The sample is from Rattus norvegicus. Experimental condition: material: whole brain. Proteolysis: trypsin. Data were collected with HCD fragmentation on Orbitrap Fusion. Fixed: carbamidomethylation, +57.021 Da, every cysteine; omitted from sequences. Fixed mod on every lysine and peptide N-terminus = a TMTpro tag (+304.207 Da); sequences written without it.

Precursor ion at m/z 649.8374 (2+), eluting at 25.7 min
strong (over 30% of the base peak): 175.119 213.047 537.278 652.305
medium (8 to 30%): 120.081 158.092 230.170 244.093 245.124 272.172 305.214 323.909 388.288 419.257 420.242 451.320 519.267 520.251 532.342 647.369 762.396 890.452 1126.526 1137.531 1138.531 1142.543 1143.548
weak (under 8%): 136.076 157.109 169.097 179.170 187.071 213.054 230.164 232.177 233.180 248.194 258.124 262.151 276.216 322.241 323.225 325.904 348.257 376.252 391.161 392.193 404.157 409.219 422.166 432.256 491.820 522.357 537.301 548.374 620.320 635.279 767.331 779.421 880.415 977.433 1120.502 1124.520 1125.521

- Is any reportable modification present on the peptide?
  Negative.

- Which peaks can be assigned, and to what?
  y1 +R 175.119 | y2 +S 262.151 | y3 +F 409.219 | y4 +Q 537.278 | y5 +D 652.305 | y6 +D 767.331 | y7 +L 880.415 | b1 +N 419.257 | b2 +L 532.342 | b3 +D 647.369 | b4 +D 762.396 | b5 +Q 890.452 | y1-H2O 157.109 | y1-NH3 158.092 | y2-NH3 245.124 | y3-NH3 392.193 | y4-H2O 519.267 | y4-NH3 520.251 | y5-NH3 635.279 | internal DQ 244.093 | internal DQF 391.161 | imm(F) 120.081 | whole tag 305.214

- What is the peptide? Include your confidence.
  NLDDQFSR [confident]